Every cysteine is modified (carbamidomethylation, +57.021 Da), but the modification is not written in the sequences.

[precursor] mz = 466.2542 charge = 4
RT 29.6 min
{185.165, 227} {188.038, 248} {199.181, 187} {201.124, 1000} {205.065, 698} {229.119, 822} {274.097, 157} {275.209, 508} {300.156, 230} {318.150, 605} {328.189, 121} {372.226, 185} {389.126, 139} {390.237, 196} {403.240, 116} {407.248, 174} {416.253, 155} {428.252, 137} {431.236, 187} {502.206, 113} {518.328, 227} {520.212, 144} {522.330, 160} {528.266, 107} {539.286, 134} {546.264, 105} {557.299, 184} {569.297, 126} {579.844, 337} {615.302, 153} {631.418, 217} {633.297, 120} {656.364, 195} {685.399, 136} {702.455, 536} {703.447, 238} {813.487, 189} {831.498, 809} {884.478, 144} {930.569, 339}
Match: GM(ox)LIDSADLVEALKDKK
Confidence: 99%
Precursor error: +0.6 ppm
Share of listed intensity explained: 77%
Backbone bonds with an ion: 14 of 16
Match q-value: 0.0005
Protein's organism: Fusobacterium nucleatum
Observed mass: 1860.988 Da
Order not fixed by the main ion series: G1-M2
Marked peaks:
{185.165, 227} [?] {188.038, 248} [?] {199.181, 187} [?] {201.124, 1000} [internal ID-CO] {205.065, 698} [b2] {229.119, 822} [internal ID] {274.097, 157} [?] {275.209, 508} [y2] {300.156, 230} [internal ADL] {318.150, 605} [b3] {328.189, 121} [internal DLV] {372.226, 185} [y3-H2O] {389.126, 139} [?] {390.237, 196} [y3] {403.240, 116} [a4] {407.248, 174} [y7-H2O 2+] {416.253, 155} [y7 2+] {428.252, 137} [internal ALKD] {431.236, 187} [b4] {502.206, 113} [?] {518.328, 227} [y4] {520.212, 144} [?] {522.330, 160} [y9 2+] {528.266, 107} [?] {539.286, 134} [?] {546.264, 105} [b5] {557.299, 184} [?] {569.297, 126} [b6-CH4SO] {579.844, 337} [y10 2+] {615.302, 153} [?] {631.418, 217} [y5] {633.297, 120} [b6] {656.364, 195} [?] {685.399, 136} [?] {702.455, 536} [y6] {703.447, 238} [?] {813.487, 189} [y7-H2O] {831.498, 809} [y7] {884.478, 144} [?] {930.569, 339} [y8]

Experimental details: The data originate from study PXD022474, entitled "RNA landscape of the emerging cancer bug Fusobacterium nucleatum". Source organism: Fusobacterium nucleatum subsp. nucleatum ATCC 23726. The sample: strain: ATCC 23726. Digestion enzyme: trypsin. The instrument in this experiment was Orbitrap Fusion; ions were fragmented by HCD.